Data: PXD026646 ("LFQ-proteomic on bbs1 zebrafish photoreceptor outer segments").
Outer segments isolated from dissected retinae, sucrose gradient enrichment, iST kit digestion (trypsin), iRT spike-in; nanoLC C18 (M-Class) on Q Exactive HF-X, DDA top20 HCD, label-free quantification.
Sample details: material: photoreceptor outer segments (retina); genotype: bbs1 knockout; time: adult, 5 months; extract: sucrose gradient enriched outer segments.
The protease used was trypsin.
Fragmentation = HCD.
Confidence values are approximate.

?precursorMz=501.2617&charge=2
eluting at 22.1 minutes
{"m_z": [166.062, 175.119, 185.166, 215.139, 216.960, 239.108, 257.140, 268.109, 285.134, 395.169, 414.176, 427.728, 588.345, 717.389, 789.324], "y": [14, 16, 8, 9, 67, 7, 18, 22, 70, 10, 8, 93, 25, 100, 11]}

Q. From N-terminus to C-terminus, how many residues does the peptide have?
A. Residues: 8.

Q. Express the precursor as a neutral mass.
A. 1000.509 Da, where the mass equals 2 times (m/z − 1.00728).

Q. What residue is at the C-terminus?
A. Arginine (R)

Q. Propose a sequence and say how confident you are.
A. FHENTVVR (0.99)

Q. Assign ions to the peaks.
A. y(1) +R 175.119 | y(5) 588.345 | y(6) +E 717.389 | y(7)(2+) +H 427.728 | b(2) +FH 285.134 | b(3) +E 414.176 | a(2) 257.140

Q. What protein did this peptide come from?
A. Galectin (lgals3a, A0AB13A476), residues 284 to 291.

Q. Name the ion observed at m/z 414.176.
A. The ion at m/z 414.176 is b(3), corresponding to the first 3 residues (FHE), charge 1+.

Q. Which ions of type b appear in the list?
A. b2 and b3.

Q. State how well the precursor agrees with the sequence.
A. Taking 501.2618 as the calculated m/z, the error equals -0.2 ppm.